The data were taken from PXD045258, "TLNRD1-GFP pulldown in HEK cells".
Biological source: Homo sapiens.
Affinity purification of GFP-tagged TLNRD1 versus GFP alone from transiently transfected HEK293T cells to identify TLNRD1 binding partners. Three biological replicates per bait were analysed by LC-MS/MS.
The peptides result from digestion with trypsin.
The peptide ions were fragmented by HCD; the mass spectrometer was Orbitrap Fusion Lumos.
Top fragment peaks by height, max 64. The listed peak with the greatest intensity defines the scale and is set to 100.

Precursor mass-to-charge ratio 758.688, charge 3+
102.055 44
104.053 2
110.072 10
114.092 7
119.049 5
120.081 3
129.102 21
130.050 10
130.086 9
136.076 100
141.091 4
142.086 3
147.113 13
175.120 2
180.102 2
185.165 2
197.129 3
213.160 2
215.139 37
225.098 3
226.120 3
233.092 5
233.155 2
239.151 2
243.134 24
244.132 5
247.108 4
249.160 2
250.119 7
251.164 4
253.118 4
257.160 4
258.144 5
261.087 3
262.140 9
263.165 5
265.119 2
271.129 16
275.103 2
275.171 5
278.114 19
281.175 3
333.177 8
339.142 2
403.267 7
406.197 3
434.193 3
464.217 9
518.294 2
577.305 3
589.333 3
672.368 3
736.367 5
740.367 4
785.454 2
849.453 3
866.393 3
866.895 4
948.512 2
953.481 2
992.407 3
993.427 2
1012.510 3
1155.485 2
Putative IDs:
* (+27.99)-LEYNYNSHNVYIM(+15.99)ADKQK (confidence 0.70)
* LEYNYNS(+27.99)HNVYIM(+15.99)ADKQK (confidence 0.10)
Source protein: Green fluorescent protein (GFP, P42212); Residues: 141-158; Taxon: Aequorea victoria; Observed mass: 2273.042 Da
Ions assigned under the best match: imm E 102.055, imm M 104.053, imm H 110.072, a_1 114.092, y_1-H2O 129.102, y_1-NH3 130.086, imm Y 136.076, b_1 142.086, y_1 147.113, int SH 225.098, a_2 243.134, int DK 244.132, int YN-CO 250.119, b_2-H2O 253.118, y_2-H2O 257.160, y_2-NH3 258.144, b_2 271.129, y_2 275.171, int YN 278.114, int NSH 339.142, y_3 403.267, a_3 406.197, b_3 434.193, y_4 518.294, y_5 589.333, y_6-CH4SO 672.368, y_6 736.367, y_7-CH4SO 785.454, y_7 849.453, y_8-CH4SO 948.512, y_8 1012.510